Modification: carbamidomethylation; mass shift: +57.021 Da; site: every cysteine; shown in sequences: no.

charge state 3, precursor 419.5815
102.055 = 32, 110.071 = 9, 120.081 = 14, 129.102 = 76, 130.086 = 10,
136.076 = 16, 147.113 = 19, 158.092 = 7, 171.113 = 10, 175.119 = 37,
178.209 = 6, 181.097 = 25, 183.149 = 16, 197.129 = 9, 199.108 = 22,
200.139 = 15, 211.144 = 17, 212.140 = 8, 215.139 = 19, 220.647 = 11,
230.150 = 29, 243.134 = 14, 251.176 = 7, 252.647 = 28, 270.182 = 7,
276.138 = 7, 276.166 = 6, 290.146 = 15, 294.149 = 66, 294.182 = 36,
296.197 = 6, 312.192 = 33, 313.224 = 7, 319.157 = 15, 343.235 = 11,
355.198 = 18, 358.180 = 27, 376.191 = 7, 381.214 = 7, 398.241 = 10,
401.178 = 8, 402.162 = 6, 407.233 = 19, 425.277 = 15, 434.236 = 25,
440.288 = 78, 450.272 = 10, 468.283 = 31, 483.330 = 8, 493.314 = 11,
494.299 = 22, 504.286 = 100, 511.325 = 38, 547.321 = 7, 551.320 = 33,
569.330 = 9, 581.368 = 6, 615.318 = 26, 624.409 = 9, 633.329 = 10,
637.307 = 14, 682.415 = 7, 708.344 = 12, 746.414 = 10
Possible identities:
- AKPTILEPIM[Oxidation]K | 99%
Chemical formula: C57H101N13O16S
Monoisotopic mass: 1255.7210 Da
Mass error: +1.3 ppm
Cleavages seen: 8 of 10
Order not shown by the fragments: A1-K2, P3-T4
Peaks accounted for:
102.055 = 32 = imm E, 110.071 = 9 = none, 120.081 = 14 = none, 129.102 = 76 = y1-H2O+, 130.086 = 10 = y1-NH3+,
136.076 = 16 = none, 147.113 = 19 = y1+, 158.092 = 7 = none, 171.113 = 10 = none, 175.119 = 37 = none,
178.209 = 6 = none, 181.097 = 25 = none, 183.149 = 16 = none, 197.129 = 9 = none, 199.108 = 22 = none,
200.139 = 15 = b2+, 211.144 = 17 = none, 212.140 = 8 = none, 215.139 = 19 = none, 220.647 = 11 = y4-CH4SO++,
230.150 = 29 = y2-CH4SO+, 243.134 = 14 = none, 251.176 = 7 = none, 252.647 = 28 = y4++, 270.182 = 7 = none,
276.138 = 7 = y2-H2O+, 276.166 = 6 = none, 290.146 = 15 = none, 294.149 = 66 = y2+, 294.182 = 36 = int(PTI-H2O),
296.197 = 6 = none, 312.192 = 33 = int(PTI), 313.224 = 7 = none, 319.157 = 15 = none, 343.235 = 11 = y3-CH4SO+,
355.198 = 18 = none, 358.180 = 27 = int(PIM[Oxidation]), 376.191 = 7 = none, 381.214 = 7 = b4-NH3+, 398.241 = 10 = b4+,
401.178 = 8 = none, 402.162 = 6 = none, 407.233 = 19 = y3+, 425.277 = 15 = int(PTIL), 434.236 = 25 = none,
440.288 = 78 = y4-CH4SO+, 450.272 = 10 = none, 468.283 = 31 = none, 483.330 = 8 = a5+, 493.314 = 11 = b5-H2O+,
494.299 = 22 = b5-NH3+, 504.286 = 100 = y4+, 511.325 = 38 = b5+, 547.321 = 7 = none, 551.320 = 33 = none,
569.330 = 9 = y5-CH4SO+, 581.368 = 6 = none, 615.318 = 26 = y5-H2O+, 624.409 = 9 = b6+, 633.329 = 10 = y5+,
637.307 = 14 = none, 682.415 = 7 = y6-CH4SO+, 708.344 = 12 = none, 746.414 = 10 = y6+

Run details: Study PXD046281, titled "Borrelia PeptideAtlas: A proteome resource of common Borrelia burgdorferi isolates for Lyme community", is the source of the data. Sample from Borreliella burgdorferi. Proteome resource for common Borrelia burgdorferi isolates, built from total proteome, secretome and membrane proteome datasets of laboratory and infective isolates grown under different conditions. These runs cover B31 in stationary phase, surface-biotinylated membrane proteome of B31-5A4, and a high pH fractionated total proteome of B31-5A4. Experimental condition: run type: fraction series; strain: B31-5A4; extract: total proteome, high pH reversed-phase fractionation; fraction: fraction 14.